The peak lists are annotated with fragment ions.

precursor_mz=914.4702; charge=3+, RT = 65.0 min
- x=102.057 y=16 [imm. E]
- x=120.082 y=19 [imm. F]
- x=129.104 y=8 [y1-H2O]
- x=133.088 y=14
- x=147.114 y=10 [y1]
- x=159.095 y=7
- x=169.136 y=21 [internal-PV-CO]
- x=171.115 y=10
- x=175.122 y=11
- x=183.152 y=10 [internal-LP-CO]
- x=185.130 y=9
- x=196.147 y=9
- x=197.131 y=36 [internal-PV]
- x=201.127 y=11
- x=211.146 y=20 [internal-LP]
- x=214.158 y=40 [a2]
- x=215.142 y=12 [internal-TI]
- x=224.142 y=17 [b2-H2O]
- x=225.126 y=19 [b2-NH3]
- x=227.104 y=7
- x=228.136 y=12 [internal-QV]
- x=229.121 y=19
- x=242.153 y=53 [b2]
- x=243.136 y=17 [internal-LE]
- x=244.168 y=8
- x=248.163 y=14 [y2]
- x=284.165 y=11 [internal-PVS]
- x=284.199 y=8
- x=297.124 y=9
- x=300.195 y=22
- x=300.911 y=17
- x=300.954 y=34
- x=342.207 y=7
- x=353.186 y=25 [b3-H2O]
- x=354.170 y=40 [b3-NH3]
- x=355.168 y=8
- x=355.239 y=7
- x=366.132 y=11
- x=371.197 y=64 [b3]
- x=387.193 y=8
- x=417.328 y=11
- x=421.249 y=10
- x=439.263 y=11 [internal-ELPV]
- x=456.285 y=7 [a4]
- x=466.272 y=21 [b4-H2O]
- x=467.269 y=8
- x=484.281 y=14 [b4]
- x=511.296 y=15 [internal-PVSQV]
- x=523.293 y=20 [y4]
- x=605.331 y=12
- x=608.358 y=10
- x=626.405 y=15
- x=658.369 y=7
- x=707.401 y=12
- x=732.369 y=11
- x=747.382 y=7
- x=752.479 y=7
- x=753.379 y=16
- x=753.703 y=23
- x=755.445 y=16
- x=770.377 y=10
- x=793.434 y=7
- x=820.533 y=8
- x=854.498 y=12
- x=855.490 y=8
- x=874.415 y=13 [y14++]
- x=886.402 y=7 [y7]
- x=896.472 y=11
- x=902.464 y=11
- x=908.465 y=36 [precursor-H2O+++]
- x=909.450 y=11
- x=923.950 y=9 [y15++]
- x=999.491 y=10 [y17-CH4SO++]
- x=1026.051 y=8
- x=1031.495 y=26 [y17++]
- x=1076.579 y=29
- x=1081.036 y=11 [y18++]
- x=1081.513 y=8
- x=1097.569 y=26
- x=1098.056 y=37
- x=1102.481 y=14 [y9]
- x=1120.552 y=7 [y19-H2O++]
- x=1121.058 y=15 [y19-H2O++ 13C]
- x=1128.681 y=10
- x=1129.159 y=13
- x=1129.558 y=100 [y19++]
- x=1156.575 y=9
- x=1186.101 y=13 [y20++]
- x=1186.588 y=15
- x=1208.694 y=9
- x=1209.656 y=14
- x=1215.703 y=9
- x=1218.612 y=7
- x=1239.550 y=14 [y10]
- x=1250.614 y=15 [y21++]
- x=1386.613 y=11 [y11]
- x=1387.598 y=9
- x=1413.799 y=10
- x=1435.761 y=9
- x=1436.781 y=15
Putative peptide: QLELPVSQVFTIFHSEM(+15.99)TDFQTK - near certain, 99%
Formula: C124H189N29O39S
Calculated mass: 2740.3418 Da
Matched intensity: 54%
Backbone bonds with an ion: 14 of 22
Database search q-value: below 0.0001
Observed mass: 2740.389 Da
Residues whose order the peaks leave open: Q1-L2, S7-Q8, F10-I12, S15-E16, M17-D19, F20-Q21

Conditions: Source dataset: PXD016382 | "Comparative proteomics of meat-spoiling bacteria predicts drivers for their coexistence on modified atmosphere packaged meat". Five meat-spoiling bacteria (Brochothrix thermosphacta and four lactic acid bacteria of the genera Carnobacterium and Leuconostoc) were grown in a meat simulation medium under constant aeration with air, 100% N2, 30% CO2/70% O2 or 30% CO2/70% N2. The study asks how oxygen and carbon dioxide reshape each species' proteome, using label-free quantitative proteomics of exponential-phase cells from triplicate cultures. Recorded for this sample: material: bacterial cells; medium: meat simulation medium; time: exponential growth phase. Protease: trypsin. How were the spectra acquired? On Q Exactive HF-X, using HCD.